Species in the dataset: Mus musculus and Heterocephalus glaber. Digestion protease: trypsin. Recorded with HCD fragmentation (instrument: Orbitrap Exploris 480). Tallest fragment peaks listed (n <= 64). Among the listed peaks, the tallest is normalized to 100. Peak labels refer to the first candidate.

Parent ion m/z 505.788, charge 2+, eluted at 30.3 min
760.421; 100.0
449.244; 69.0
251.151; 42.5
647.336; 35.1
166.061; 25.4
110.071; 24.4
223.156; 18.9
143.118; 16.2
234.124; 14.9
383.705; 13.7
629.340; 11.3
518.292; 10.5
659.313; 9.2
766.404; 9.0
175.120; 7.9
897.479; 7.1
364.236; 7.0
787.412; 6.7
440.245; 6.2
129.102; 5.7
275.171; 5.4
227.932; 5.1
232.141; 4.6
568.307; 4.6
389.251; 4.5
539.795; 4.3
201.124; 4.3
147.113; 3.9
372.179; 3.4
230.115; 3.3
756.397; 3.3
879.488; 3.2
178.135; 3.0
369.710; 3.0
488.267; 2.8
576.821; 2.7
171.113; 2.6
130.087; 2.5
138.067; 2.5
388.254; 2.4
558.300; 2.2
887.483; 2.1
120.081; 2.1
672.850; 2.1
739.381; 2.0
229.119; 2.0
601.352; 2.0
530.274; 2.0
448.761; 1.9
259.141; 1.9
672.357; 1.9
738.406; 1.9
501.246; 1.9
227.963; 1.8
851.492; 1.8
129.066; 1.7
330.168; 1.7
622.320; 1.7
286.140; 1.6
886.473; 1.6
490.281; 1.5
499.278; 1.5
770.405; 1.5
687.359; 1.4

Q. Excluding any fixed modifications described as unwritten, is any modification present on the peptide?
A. No reportable modification.

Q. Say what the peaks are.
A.
110.071 → Imm-H
175.120 → y1
223.156 → a2
251.151 → b2
259.141 → y2-NH3
364.236 → b3
372.179 → int LEE
389.251 → y3
449.244 → y7(2+)
518.292 → y4
622.320 → b5
647.336 → y5
760.421 → y6
897.479 → y7

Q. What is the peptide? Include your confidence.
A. IHLEELTR - 99%

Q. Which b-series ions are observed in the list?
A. b2, b3 and b5.

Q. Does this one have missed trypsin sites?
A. None present.